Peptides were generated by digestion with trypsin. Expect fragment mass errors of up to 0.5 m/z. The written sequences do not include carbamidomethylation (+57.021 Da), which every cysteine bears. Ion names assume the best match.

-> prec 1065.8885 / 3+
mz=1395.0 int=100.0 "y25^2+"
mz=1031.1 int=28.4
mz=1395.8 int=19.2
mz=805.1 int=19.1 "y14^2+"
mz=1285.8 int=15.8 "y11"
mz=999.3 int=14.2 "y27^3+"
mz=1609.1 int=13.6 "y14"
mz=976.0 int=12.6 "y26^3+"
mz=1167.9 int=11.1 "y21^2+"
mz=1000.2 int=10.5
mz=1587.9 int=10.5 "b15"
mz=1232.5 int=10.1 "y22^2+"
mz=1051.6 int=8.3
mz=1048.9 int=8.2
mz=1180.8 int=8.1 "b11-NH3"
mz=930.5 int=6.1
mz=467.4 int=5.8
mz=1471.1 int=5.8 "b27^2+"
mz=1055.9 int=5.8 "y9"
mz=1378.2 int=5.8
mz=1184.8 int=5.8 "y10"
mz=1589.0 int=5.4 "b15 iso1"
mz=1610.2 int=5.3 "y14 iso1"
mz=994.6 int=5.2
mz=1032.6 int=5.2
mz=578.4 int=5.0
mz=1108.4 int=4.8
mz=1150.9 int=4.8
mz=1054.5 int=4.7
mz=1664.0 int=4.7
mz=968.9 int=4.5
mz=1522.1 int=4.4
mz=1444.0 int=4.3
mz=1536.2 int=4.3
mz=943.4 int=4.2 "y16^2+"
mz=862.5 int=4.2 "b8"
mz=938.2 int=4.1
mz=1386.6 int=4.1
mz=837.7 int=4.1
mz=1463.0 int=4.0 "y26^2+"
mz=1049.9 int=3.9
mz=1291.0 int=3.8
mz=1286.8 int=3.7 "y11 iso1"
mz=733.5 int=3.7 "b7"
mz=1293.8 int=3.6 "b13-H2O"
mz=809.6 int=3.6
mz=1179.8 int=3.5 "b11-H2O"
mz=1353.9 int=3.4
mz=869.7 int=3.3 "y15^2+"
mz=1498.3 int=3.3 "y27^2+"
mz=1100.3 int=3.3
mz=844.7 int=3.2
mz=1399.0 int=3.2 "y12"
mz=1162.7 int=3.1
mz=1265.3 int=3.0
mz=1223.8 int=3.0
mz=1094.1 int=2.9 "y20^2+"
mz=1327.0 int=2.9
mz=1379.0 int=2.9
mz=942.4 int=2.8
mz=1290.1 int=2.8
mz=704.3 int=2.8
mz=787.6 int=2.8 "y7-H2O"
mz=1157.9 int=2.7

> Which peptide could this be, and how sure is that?
TVAK(+8)PIDEFTSGGFEPILTESYQADK(+8)VTK(+8) [secure]